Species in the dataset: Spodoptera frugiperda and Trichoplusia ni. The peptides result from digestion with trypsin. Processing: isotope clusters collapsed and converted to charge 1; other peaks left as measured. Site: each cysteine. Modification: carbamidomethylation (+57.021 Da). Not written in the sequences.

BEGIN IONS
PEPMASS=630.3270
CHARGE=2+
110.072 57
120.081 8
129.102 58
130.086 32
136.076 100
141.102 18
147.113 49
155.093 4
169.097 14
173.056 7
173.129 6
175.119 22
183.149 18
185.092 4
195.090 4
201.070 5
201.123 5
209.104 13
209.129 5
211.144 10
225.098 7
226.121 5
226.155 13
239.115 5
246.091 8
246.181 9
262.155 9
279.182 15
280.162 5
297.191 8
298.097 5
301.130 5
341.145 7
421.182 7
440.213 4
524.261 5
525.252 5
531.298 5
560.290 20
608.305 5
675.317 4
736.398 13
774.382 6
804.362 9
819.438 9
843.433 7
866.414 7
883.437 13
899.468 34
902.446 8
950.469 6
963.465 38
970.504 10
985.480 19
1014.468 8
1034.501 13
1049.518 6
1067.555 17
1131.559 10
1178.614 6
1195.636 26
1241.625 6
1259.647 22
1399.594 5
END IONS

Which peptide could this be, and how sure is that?
KPAPDQVM[+15.9949]MVK
Confidence in the match: fairly confident, 90%
Other possibilities: KPAPDQVMM[+15.9949]VK (doubtful, 10%)
Too few site-determining ions to place the modification firmly.

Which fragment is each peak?
147.113 is y1; 246.181 is y2; 524.261 is y4; 866.414 is y7; 963.465 is y8; 1034.501 is y9; 1131.559 is y10; 226.155 is b2; 297.191 is b3; 736.398 is b7; 883.437 is b8; 1014.468 is b9; 129.102 is y1-18; 130.086 is y1-17; 899.468 is y8-64; 970.504 is y9-64; 1067.555 is y10-64; 209.129 is b2-17; 279.182 is b3-18; 280.162 is b3-17; 819.438 is b8-64; 1259.647 is precursor; 341.145 is PDQ internal; 440.213 is PDQV internal; 608.305 is PAPDQV internal

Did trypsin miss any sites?
None present.

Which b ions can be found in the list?
b2, b3, b7, b8 and b9.